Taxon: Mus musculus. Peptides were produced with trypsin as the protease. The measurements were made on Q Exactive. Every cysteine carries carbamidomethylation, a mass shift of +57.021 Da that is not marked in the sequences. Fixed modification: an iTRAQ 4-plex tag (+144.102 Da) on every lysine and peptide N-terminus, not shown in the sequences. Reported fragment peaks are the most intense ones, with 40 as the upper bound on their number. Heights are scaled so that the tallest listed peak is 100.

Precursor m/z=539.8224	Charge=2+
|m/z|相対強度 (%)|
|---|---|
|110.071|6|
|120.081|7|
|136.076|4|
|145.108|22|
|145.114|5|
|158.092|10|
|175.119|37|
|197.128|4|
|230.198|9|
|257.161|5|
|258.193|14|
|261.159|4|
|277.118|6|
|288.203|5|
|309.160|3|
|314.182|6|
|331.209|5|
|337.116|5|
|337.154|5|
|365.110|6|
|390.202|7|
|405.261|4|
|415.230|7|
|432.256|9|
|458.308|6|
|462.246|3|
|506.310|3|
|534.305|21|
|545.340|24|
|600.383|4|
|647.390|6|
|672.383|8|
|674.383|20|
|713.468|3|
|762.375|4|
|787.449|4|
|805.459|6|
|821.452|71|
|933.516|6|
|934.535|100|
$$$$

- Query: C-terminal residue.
  R, arginine.

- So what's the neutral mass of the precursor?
  1077.630 Da, calculated as (m/z − 1.00728) × 2.

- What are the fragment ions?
  - y1, 175.12
- y3, 331.21
- y4, 432.26
- y5, 545.34
- y6, 674.38
- y7, 821.45
- b1, 258.19
- b2, 405.26
- b3, 534.31
- b4, 647.39
- b6, 805.46
- y1-NH3, 158.09
- y2-NH3, 257.16
- y3-NH3, 314.18
- y4-NH3, 415.23
- b6-H2O, 787.45
- a1, 230.20
- a3, 506.31
- int FE, 277.12
- int FEL, 390.20
- imm F, 120.08
- intact tag, 145.11

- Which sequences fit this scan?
  LFELTGVR, almost certain, 99%

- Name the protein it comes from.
  VIP36-like protein (Lman2l, P59481), residues 270 to 277.

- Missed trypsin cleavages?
  Zero missed sites.

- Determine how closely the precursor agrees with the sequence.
  The calculated m/z equals 539.8225; accordingly, the error equals -0.2 ppm.

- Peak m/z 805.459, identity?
  The ion b6 accounts for m/z 805.459: the first 6 residues (LFELTG), charge 1+.